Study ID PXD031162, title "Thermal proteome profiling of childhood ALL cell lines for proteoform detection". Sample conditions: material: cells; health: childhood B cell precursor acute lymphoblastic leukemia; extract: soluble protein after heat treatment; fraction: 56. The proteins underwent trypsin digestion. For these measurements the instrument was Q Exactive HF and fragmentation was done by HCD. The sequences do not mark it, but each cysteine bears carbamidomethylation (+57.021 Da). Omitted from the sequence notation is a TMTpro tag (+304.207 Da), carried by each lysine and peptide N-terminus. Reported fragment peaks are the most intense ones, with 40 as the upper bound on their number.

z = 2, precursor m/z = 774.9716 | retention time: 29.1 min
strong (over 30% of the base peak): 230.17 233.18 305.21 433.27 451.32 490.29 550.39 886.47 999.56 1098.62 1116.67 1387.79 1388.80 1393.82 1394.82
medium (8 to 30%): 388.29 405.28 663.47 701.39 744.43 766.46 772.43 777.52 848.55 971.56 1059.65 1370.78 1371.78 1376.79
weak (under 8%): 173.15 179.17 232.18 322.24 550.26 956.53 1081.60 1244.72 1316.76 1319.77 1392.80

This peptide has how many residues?
A total of 9 residues.

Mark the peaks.
305.21 whole tag | 405.28 a_1 | 433.27 b_1 | 451.32 y_1 | 490.29 b_2 | 550.39 y_2 | 663.47 y_3 | 701.39 b_4 | 744.43 a_5 | 766.46 parent-NH3++ | 772.43 b_5 | 777.52 y_4 | 848.55 y_5 | 886.47 b_6 | 971.56 a_7 | 999.56 b_7 | 1059.65 y_7 | 1081.60 b_8-NH3 | 1098.62 b_8 | 1116.67 y_8

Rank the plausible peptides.
QGPNANLVK (prob. 0.99)

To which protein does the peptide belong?
Cohesin subunit SA-2 (STAG2, Q8N3U4), residues 454 to 462.

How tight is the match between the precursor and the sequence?
The theoretical value, m/z 774.9713, yields a relative error of +0.4 ppm.

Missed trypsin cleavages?
No.